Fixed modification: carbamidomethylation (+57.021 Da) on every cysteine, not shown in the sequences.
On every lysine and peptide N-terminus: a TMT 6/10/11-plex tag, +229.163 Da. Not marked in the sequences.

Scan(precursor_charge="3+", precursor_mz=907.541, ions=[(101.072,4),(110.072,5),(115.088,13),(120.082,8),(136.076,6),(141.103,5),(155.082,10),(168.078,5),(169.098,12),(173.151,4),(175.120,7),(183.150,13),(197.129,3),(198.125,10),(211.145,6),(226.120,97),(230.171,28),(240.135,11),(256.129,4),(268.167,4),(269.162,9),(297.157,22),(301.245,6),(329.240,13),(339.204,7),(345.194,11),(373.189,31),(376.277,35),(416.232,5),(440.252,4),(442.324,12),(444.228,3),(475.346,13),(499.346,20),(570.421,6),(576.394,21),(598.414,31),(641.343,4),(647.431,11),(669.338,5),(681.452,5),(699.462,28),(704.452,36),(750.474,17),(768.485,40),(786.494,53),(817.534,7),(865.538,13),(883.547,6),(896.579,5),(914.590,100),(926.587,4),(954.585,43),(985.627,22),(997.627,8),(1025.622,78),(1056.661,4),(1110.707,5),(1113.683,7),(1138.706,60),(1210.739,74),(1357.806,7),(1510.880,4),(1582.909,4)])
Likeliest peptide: VLGVTSPAALPQFPGAAPIGATVK, probability 0.99
Modified residues: only the fixed ones | Calculated mass: 2719.6042 Da | Matched intensity: 92% | Cleavages seen: 22 of 23 | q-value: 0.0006 | Protein match: Probable extra-cytoplasmic solute receptor (H16_B0053, Q0K565) | Location: 244-267 | Organism: Cupriavidus necator | Order taken from the database: P11-Q12
Assigned peaks: 376.277 [y1], 475.346 [y2], 576.394 [y3], 647.431 [y4], 704.452 [y5], 817.534 [y6], 914.590 [y7], 985.627 [y8], 1056.661 [y9], 1113.683 [y10], 1210.739 [y11], 1357.806 [y12], 1582.909 [y14], 329.240 [b1], 442.324 [b2], 499.346 [b3], 598.414 [b4], 699.462 [b5], 786.494 [b6], 883.547 [b7], 954.585 [b8], 1025.622 [b9], 1138.706 [b10], 1510.880 [b13], 896.579 [y7-H2O], 681.452 [b5-H2O], 768.485 [b6-H2O], 865.538 [b7-H2O], 301.245 [a1], 570.421 [a4], 926.587 [a8], 997.627 [a9], 1110.707 [a10], 141.103 [internal-PA-CO], 155.082 [internal-PG], 169.098 [internal-PA], 183.150 [internal-LP-CO], 198.125 [internal-PQ-CO], 211.145 [internal-LP], 226.120 [internal-PQ], 240.135 [internal-PAA], 256.129 [internal-SPA], 268.167 [internal-PIG], 297.157 [internal-PGAA], 339.204 [internal-LPQ], 373.189 [internal-PQF], 440.252 [internal-PIGAT], 101.072 [imm Q], 120.082 [imm F], 230.171 [whole tag]

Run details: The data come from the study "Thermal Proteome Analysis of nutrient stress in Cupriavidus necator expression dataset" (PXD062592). The sample was obtained from Cupriavidus necator H16. Peptides were produced with trypsin as the protease. The experiment used Q Exactive as its mass spectrometer. Fragments with a clear isotope pattern were recalculated as singly charged ions.